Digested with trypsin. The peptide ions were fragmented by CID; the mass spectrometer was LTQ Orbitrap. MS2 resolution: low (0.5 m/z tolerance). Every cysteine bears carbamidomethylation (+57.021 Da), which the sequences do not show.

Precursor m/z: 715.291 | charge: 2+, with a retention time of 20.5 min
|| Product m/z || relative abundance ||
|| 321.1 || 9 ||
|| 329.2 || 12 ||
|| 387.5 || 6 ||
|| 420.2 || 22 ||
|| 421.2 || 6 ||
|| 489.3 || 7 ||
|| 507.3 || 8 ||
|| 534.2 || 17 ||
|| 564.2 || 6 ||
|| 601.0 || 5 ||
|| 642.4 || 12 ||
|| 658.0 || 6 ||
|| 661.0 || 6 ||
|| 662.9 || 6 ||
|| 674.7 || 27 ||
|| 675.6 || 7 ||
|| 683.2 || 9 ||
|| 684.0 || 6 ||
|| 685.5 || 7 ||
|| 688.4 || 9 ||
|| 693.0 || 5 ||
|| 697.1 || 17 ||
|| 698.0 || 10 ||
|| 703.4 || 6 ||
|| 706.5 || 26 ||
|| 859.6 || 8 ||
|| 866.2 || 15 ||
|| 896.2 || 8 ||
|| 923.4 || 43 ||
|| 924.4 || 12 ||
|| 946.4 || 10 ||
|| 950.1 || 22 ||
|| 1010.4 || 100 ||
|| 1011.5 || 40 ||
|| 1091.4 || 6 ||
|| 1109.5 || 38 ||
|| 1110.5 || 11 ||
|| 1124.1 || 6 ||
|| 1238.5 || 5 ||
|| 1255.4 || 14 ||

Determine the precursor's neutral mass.
Mass (neutral) 1428.567 Da, computed as (m/z − 1.00728) × 2.

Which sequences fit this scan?
#1 CCVSGCGDM[Oxidation]VIR (99%)

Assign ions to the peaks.
  321.1 b2
  420.2 b3
  421.2 b3 iso1
  489.3 b4-H2O
  507.3 b4
  534.2 y4
  564.2 b5
  688.4 y6-H2O
  866.2 y7
  896.2 b8
  923.4 y8
  924.4 y8 iso1
  1010.4 y9
  1011.5 y9 iso1
  1091.4 y10-H2O
  1109.5 y10
  1110.5 y10 iso1
  1124.1 b10-H2O
  1238.5 b11-NH3
  1255.4 b11